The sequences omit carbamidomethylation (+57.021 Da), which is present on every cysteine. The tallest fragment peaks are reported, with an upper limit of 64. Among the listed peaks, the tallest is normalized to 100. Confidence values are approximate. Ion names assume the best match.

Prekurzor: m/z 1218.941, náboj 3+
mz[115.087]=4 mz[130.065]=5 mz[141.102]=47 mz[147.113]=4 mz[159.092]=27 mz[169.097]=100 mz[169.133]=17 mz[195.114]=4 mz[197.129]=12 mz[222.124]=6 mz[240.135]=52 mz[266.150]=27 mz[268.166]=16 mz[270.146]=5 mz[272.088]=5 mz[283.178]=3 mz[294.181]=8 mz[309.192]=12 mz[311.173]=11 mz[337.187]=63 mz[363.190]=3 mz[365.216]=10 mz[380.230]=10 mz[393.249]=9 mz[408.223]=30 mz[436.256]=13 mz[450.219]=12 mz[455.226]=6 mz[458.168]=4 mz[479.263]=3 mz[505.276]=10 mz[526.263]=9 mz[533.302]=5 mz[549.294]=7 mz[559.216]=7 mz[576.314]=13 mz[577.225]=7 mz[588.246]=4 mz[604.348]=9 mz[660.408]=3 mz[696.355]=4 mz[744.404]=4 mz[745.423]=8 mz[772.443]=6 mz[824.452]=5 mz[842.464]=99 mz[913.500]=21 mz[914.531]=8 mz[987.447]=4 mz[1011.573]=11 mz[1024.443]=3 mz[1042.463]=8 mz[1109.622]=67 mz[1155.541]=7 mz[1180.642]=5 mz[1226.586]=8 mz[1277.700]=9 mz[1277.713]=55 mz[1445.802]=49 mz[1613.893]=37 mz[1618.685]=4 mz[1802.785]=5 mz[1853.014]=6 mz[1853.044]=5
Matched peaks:
147.113: y(1)
363.190: y(3)
450.219: y(4)
549.294: y(5)
842.464: y(8)
913.500: y(9)
1109.622: y(11)
1277.713: y(13)
1445.802: y(15)
1613.893: y(17)
1853.014: y(20)
577.225: b(5)
1618.685: b(16)
1802.785: b(18)
824.452: y(8)-H2O
272.088: b(3)-H2O
458.168: b(4)-H2O
559.216: b(5)-H2O
141.102: int PA-CO
169.097: int PA
169.133: int PV-CO
195.114: int PP
197.129: int PV
240.135: int APA
266.150: int PAP
268.166: int APV
270.146: int TPA
294.181: int PPV
311.173: int APAA
337.187: int PAAP
365.216: int PAPV
393.249: int PPVV
408.223: int PAAPA
436.256: int PAPVA
455.226: int PATAN
505.276: int PAAPAP
526.263: int PATANA
159.092: imm W
Proposed peptide: DSSWTPATANALCDGALAPAAPAPAPAPVAPPVVSSEK
Probability: 0.90
PTMs: only the fixed ones | Chemical formula: C161H252N42O53S | Calculated monoisotopic mass: 3653.8036 Da | Bond coverage: 13 of 37 | Neutral mass: 3653.801 Da | Residues whose order the peaks leave open: D1-T5, P6-A16, L17-A18, P19-A21, P22-A23, P24-A25, P26-A27, P28-V29, P31-V33, S36-E37

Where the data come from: Sample origin: Cupriavidus necator H16. Experimental condition: strain: Re2058/pCB113 (derived from H16); material: promoter pull-down eluate from crude protein extract; medium: mineral salts medium with canola oil and urea; treatment: promoter DNA pull-down. The digestion used trypsin. The instrument used was Q Exactive HF. Processing: isotope clusters collapsed and converted to charge 1; other peaks left as measured.